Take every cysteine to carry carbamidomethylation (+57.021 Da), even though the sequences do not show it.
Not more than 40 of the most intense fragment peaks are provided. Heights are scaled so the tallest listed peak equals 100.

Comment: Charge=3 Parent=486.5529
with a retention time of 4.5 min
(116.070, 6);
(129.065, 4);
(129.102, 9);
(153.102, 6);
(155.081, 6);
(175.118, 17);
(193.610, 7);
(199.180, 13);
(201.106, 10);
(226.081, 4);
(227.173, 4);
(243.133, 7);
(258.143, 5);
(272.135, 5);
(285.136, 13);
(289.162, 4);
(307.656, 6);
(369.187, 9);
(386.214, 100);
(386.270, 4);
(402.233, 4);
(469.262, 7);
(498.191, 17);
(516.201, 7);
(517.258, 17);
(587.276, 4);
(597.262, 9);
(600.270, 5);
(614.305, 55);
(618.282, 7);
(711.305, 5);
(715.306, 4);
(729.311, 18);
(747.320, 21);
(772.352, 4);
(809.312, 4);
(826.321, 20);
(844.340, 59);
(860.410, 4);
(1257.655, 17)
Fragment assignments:
175.118  y1
289.162  y2
386.214  y3
193.610  y3²⁺
517.258  y4
614.305  y5
307.656  y5²⁺
516.201  b4
729.311  b6
844.340  b7
272.135  y2-NH3
369.187  y3-NH3
498.191  b4-H2O
597.262  b5-H2O
711.305  b6-H2O
826.321  b7-H2O
What it could be: {"EDRDVNDPMPNR": "very high, 99%"}
Modifications: none; Elemental formula: C57H92N20O23S; Share of listed intensity explained: 67%; Backbone bonds with an ion: 7 of 11; Neutral mass: 1456.637 Da

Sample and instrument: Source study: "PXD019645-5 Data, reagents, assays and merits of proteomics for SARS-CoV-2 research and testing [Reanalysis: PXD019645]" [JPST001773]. The protease used was trypsin. MS/MS acquired on Orbitrap Fusion Lumos.